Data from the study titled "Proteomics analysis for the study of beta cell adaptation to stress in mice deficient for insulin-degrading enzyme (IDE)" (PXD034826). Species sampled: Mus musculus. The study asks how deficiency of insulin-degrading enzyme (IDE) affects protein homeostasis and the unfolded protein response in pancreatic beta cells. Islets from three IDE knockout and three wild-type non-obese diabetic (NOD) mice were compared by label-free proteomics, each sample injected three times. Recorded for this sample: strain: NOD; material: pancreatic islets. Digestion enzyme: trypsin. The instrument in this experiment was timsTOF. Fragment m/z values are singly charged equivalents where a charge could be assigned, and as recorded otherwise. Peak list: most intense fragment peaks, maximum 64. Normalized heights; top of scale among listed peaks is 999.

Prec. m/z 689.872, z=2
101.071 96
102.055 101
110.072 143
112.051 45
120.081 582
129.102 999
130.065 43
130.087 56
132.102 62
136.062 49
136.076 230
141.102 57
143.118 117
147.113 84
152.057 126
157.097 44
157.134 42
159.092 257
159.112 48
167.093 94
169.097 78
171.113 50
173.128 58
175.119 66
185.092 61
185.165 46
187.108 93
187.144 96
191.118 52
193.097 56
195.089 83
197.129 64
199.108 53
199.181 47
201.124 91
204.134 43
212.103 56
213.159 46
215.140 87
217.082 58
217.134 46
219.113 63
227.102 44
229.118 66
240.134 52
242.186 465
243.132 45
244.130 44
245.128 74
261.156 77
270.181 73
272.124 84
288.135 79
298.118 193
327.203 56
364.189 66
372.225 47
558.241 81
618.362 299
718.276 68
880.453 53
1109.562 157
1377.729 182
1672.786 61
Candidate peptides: {"[Carbamidomethyl]-VLGTAFDPFLGGK": "highly likely, 90%"}
Monoisotopic mass: 1377.7293 Da | Cleavages seen: 8 of 12 | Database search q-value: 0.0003 | From protein: Heat shock protein 105 kDa (Hsph1, Q61699) | Species: Mus musculus | Neutral mass: 1377.729 Da
Peak assignments: 120.081 immonium F, 129.102 a1, 130.087 y1-NH3, 143.118 LG-CO internal, 147.113 y1, 157.097 b1, 171.113 LG internal, 187.108 y2-NH3, 191.118 AF-CO internal, 204.134 y2, 217.134 PF-CO internal, 219.113 AF internal, 242.186 a2, 244.130 y3-NH3, 245.128 PF internal, 261.156 y3, 270.181 b2, 327.203 b3, 618.362 y6, 880.453 y8, 1109.562 y11